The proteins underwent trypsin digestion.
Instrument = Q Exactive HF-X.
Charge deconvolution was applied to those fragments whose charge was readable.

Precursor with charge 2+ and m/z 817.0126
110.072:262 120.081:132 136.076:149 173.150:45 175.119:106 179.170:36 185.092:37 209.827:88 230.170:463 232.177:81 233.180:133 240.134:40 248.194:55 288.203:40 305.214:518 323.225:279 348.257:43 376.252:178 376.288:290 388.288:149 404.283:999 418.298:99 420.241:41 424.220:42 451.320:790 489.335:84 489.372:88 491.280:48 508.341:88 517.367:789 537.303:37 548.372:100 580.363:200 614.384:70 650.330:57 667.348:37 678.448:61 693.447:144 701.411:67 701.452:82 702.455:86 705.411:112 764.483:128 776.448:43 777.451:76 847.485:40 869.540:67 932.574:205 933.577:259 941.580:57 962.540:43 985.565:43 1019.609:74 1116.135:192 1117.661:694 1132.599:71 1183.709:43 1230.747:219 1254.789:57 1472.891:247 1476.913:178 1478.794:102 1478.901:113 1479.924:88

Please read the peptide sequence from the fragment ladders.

Precursor record: m/z 817.0126 | charge 2+ | neutral mass 1632.011 Da.

y ladder (C-terminus first), start = water + proton (19.018):
y1 451.320: +432.302 = K(+304.21)
y2 580.363: +129.043 = E
y3 693.447: +113.084 = L/I
y4 764.483: +71.036 = A
y6 932.574: +168.091 = possibly A + P
y7 1019.609: +87.035 = S
Subtract the last y ion from the whole peptide (MH+): 613.41 = an unresolved gap

b ions in order from the N-terminus, measured from a proton (1.007):
b1 404.283: +403.276 = V with the terminal +304.21
b2 517.367: +113.084 = L/I
b4 701.452: +184.085 = possibly P + S
b6 869.540: +168.088 = possibly A + P

Between the cleavages of b 517.367 and y 1019.609, by the precursor mass: 97.05 = P

So far the sequence reads (tmtpro)-VLPS[168.088 Da]ALEK(tmtpro), with masses in place of the unread parts. Leu and Ile weigh the same, so both are written L.

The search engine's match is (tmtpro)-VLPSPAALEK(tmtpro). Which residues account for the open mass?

PA weighs 168.090, for the gap of 168.088.
Calculated mass 1632.011 Da; observed 1632.011 Da.

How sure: near certain, 99%
Matched peaks: 404.283 is b1; 451.320 is y1; 517.367 is b2; 305.214 is tag ion; 376.288 is a1; 932.574 is y6; 580.363 is y2; 693.447 is y3; 764.483 is y4; 489.372 is a2; 701.452 is b4; 1019.609 is y7; 869.540 is b6; 424.220 is internal PSPAA; 240.134 is internal PAA; 537.303 is internal PSPAAL